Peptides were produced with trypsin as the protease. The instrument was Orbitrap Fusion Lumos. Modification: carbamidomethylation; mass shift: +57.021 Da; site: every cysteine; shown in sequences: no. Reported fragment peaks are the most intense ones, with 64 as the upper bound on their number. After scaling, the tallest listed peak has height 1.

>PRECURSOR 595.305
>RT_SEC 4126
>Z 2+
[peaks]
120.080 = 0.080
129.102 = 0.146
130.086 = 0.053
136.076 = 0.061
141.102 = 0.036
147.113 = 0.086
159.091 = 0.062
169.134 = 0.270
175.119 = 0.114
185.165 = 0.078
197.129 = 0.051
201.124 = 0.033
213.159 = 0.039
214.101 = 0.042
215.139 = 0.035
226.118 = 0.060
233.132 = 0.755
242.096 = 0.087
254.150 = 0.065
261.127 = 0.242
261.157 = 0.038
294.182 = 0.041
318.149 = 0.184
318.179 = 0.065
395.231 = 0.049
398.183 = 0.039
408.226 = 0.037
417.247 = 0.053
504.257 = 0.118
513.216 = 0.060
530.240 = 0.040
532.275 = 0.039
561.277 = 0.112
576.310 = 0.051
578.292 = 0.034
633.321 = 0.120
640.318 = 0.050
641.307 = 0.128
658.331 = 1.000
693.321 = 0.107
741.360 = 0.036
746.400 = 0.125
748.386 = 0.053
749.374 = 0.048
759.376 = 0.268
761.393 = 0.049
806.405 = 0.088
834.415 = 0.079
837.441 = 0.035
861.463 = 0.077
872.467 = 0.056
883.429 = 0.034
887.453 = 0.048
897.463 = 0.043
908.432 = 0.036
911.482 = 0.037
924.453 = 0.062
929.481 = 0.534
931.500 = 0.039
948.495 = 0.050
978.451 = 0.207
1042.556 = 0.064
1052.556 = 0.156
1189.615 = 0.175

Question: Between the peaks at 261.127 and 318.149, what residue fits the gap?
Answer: For a gap of 57.022, the match is glycine (G), with residue mass 57.021.

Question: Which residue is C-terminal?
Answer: Lysine (K).

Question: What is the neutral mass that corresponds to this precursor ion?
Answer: Computed: 1188.595 Da. Method: (m/z − 1.00728) × 2.

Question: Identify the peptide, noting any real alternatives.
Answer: M(+15.99)IGLTPGWGNK
Assignment confidence: 99%
Competing matches: none found

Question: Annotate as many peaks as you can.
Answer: 129.10: y1-H2O | 130.09: y1-NH3 | 147.11: y1 | 159.09: imm(W) | 197.13: b2-CH4SO | 215.14: int. LT | 233.13: a2 | 254.15: b3-CH4SO | 261.13: b2 | 261.16: y2 | 318.15: b3 | 318.18: y3 | 398.18: int. PGWG | 504.26: y4 | 532.28: b5 | 561.28: y5 | 641.31: y6-NH3 | 658.33: y6 | 741.36: y7-H2O | 759.38: y7 | 872.47: y8 | 911.48: y9-H2O | 929.48: y9 | 1042.56: y10

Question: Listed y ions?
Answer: y1, y2, y3, y4, y5, y6, y7, y8, y9 and y10.